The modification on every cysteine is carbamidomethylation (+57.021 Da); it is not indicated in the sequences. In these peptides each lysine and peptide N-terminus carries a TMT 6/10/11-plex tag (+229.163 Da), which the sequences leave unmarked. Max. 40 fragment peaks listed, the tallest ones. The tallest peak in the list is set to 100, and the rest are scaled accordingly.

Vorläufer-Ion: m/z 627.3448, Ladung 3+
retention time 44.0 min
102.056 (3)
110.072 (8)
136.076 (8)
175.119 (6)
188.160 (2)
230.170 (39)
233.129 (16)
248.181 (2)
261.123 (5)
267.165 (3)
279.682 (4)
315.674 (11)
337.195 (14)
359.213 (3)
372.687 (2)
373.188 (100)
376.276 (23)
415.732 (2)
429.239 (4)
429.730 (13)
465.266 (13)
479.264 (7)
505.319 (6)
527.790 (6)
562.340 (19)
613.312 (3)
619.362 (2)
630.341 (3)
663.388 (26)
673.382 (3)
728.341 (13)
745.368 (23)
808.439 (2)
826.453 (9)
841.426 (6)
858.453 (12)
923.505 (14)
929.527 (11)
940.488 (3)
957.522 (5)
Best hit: ERDDLVPYTGEK 0.60 / DREDLVPYTGEK 0.40
Peaks accounted for for the first candidate: 376.276 [y1]; 505.319 [y2]; 562.340 [y3]; 663.388 [y4]; 826.453 [y5]; 923.505 [y6]; 359.213 [b1]; 630.341 [b3]; 315.674 [b3(2+)]; 745.368 [b4]; 373.188 [b4(2+)]; 858.453 [b5]; 429.730 [b5(2+)]; 957.522 [b6]; 479.264 [b6(2+)]; 527.790 [b7(2+)]; 808.439 [y5-18]; 613.312 [b3-17]; 728.341 [b4-17]; 841.426 [b5-17]; 940.488 [b6-17]; 929.527 [a6]; 233.129 [int(PY-28)]; 261.123 [int(PY)]; 102.056 [imm E]; 136.076 [imm Y]; 230.170 [tag ion]

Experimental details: The sample is from Mus musculus. The sample: material: skeletal muscle. The digestion used trypsin. Recorded on Q Exactive HF.